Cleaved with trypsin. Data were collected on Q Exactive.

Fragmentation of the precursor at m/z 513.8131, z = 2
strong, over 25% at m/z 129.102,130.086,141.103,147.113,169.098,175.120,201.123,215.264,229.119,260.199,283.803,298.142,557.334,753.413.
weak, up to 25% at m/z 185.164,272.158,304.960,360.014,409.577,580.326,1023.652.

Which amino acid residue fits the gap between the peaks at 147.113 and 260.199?
Taking the difference yields 113.086, in agreement with leucine or isoleucine (L/I), residue mass 113.084.

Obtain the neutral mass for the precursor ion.
Multiplying (m/z − 1.00728) by 2 gives a neutral mass of 1025.612 Da.

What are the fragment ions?
147.113 (y1), 260.199 (y2), 557.334 (y5), 229.119 (b2), 129.102 (y1-H2O), 130.086 (y1-NH3), 201.123 (a2), 298.142 (internal PAE)

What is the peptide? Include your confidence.
VEIKPAELK
Confidence: 99%